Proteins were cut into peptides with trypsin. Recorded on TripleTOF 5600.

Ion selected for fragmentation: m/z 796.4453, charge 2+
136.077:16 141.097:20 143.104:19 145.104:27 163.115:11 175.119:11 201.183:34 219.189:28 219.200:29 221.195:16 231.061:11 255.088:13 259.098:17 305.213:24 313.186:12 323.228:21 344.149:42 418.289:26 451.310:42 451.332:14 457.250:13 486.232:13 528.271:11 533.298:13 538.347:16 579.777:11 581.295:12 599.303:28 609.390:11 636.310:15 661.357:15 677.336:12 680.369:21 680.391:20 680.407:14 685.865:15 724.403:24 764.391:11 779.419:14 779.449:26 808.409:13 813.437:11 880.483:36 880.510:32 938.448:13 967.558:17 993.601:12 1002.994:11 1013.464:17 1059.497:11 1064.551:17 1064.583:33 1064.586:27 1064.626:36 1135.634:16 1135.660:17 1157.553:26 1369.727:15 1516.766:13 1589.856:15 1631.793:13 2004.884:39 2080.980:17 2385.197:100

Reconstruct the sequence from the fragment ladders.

Charge 2+ and m/z 796.4453 put the neutral mass of the precursor at 1590.876 Da.

y series read C-terminus first; origin at water plus a proton (19.018):
y1 451.310: +432.292 = K(+304.21)
y3 680.391: +229.081 = a gap consistent with D + N
y4 779.449: +99.058 = V
y5 880.510: +101.061 = T
y6 993.601: +113.091 = L/I
y7 1064.626: +71.025 = A
y8 1135.660: +71.034 = A
Subtract the last y ion from the whole peptide (MH+): 456.22 = a stretch of undetermined residues

b ions: N-terminus first, starting mass one proton (1.007):
b2 231.061: +230.054 = tentatively D + D
b3 344.149: +113.088 = L/I
b5 528.271: +184.122 = a gap consistent with A + L/I
b6 599.303: +71.032 = A
b8 813.437: +214.134 = a gap consistent with L/I + T

Joining the ladders at b 344.149 and y 1135.660: 113.08 = L/I

From these steps alone: [230.054]LLAALTV[229.081]K[+304.2054]. L = Leu or Ile.

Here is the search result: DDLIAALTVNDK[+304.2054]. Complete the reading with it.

230.054: DD, 230.054 by calculation
229.081: ND, 229.070 by calculation
Calculated mass 1590.877 Da; observed 1590.876 Da.

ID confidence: 99%
Fragment ions: y1 at 451.31, b3 at 344.15, y7 at 1064.63, y5 at 880.51, b6 at 599.30, y4 at 779.45, cleaved tag at 305.21, y3 at 680.39, y8 at 1135.66, y6 at 993.60, b6-H2O at 581.30, b5 at 528.27, b8 at 813.44, b2 at 231.06